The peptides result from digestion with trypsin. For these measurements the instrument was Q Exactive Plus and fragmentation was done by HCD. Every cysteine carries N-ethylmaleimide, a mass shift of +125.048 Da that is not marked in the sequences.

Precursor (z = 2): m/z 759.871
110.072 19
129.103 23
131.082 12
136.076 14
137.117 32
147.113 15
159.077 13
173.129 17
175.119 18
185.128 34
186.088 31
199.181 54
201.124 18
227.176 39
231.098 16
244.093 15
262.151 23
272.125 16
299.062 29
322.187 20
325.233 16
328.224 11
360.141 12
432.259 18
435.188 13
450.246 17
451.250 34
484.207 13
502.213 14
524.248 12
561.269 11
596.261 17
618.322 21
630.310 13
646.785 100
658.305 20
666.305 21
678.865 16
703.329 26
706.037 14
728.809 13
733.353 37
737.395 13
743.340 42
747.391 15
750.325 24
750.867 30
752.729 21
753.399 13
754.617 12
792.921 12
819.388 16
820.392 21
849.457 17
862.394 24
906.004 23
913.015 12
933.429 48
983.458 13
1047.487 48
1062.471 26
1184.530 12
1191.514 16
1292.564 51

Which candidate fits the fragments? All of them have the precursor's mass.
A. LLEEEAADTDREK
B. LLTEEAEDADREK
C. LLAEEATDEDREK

Choice B (LLTEEAEDADREK). b and y ions with a match: 6 for A, 14 for B and 6 for C.

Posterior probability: 99%
Interpreted peaks: 129.10 is y1-H2O, 147.11 is y1, 199.18 is a2, 227.18 is b2, 328.22 is b3, 360.14 is int. TEE, 432.26 is y3, 596.26 is y10++, 618.32 is y5, 646.79 is y11++, 703.33 is y12++, 733.35 is y6, 750.87 is parent-H2O++, 862.39 is y7, 933.43 is y8, 1062.47 is y9, 1191.51 is y10, 1292.56 is y11